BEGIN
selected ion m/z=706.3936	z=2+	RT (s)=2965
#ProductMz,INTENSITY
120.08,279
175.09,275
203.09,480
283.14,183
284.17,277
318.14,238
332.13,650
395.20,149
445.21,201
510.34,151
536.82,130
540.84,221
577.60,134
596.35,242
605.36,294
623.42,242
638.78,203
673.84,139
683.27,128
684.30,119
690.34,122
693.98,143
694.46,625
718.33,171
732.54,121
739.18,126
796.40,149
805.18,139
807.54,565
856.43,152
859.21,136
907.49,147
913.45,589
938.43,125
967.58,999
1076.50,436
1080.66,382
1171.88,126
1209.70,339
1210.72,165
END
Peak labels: 284.17 y2 +HK; 510.34 y4 +LL; 623.42 y5 +L; 694.46 y6 +A; 807.54 y7 +L; 967.58 y8 +C(cam); 1080.66 y9 +L; 540.84 y9 2+; 1209.70 y10 +E; 605.36 y10 2+; 203.09 b2 +AM; 332.13 b3 +E; 445.21 b4 +L; 718.33 b6 +C(cam)L; 596.35 y10-H2O 2+; 175.09 a2
Best candidate: AMELC(cam)LALLLHK (99%)
Modifications: carbamidomethylation on C5
Precursor mass error: -0.0 ppm
Intensity explained: 58%
Backbone bonds with an ion: 8 of 11
Precursor neutral mass: 1410.773 Da
Residues whose order the peaks leave open: A1-M2, H11-K12

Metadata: Conditions of this sample: run type: standard. Fragmentation = HCD. These are synthetic peptides, not a digest.